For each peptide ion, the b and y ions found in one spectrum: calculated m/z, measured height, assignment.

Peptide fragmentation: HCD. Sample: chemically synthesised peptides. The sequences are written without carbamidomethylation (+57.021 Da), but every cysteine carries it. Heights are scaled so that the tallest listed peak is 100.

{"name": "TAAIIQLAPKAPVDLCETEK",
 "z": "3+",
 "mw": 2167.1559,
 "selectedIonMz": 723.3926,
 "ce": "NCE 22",
 "peak_mz": [173.0921, 244.1292, 357.2133, 377.2031, 470.2973, 539.8346, 545.7579, 588.3610, 598.3559, 637.8952, 645.3239, 666.2763, 693.8503, 711.4399, 729.3689, 779.3604, 782.4771, 785.9109, 849.9402, 894.3873, 906.4822, 963.0242, 993.4557, 998.5428, 1034.0614, 1078.6619, 1090.5085, 1161.5457, 1386.6934],
 "y": [44, 44, 39, 1, 15, 7, 12, 2, 9, 2, 3, 2, 41, 11, 44, 4, 12, 31, 48, 6, 100, 37, 3, 96, 5, 5, 12, 2, 4],
 "ion": ["b2", "b3", "b4", "y3", "b5", "b11^2", "y9^2", "b12^2", "b6", "b13^2", "y11^2", "y5", "y12^2", "b7", "y13^2", "y6", "b8", "y14^2", "y15^2", "y7", "y16^2", "y17^2", "y8", "y18^2", "y19^2", "b11", "y9", "y10", "y12"]}

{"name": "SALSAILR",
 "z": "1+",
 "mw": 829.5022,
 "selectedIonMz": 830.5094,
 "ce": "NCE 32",
 "peak_mz": [159.0764, 175.1190, 272.1605, 288.2030, 359.1925, 401.2871, 430.2296, 472.3242, 543.3137, 559.3562, 656.3978, 672.4403],
 "y": [8, 100, 38, 14, 17, 8, 77, 8, 41, 9, 8, 5],
 "ion": ["b2", "y1", "b3", "y2", "b4", "y3", "b5", "y4", "b6", "y5", "b7", "y6"]}

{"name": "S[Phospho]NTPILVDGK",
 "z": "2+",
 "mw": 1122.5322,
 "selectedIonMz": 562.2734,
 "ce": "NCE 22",
 "peak_mz": [147.1128, 204.1343, 282.0486, 319.1612, 371.2289, 383.0963, 418.2296, 421.7527, 531.3137, 593.2331, 644.3978, 706.3171, 741.4505, 805.3856, 842.4982, 977.4340],
 "y": [4, 19, 18, 36, 9, 34, 17, 5, 16, 4, 3, 4, 100, 4, 10, 2],
 "ion": ["y1", "y2", "b2", "y3", "y7^2", "b3", "y4", "y8^2", "y5", "b5", "y6", "b6", "y7", "b7", "y8", "b9"]}

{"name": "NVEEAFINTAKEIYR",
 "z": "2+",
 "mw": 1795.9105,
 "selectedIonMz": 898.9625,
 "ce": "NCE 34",
 "peak_mz": [175.1190, 214.1186, 338.1823, 343.1612, 451.2664, 472.2038, 497.7694, 543.2409, 554.3115, 580.3090, 627.8457, 663.3643, 690.3093, 708.4039, 727.8856, 779.4410, 792.4069, 803.3934, 841.9410, 880.4887, 994.5316, 1107.6157, 1254.6841, 1325.7212, 1346.6587, 1454.7638, 1583.8064],
 "y": [19, 89, 15, 50, 23, 36, 7, 33, 10, 20, 16, 16, 13, 19, 10, 24, 22, 3, 5, 30, 100, 72, 68, 47, 2, 32, 36],
 "ion": ["y1", "b2", "y2", "b3", "y3", "b4", "y8^2", "b5", "y9^2", "y4", "y10^2", "y11^2", "b6", "y5", "y12^2", "y6", "y13^2", "b7", "y14^2", "y7", "y8", "y9", "y10", "y11", "b12", "y12", "y13"]}

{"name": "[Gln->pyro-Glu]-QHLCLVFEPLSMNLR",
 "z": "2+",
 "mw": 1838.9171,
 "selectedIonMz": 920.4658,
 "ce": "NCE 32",
 "peak_mz": [175.1190, 249.0982, 288.2030, 362.1823, 402.2459, 522.2130, 533.2864, 620.3185, 635.2970, 733.4025, 734.3654, 830.4553, 881.4338, 959.4979, 1010.4764, 1106.5663, 1205.6348, 1318.7188, 1478.7494, 1591.8335],
 "y": [6, 57, 3, 45, 3, 75, 4, 8, 54, 2, 29, 81, 7, 34, 6, 100, 58, 28, 28, 7],
 "ion": ["y1", "b2", "y2", "b3", "y3", "b4", "y4", "y5", "b5", "y6", "b6", "y7", "b7", "y8", "b8", "y9", "y10", "y11", "y12", "y13"]}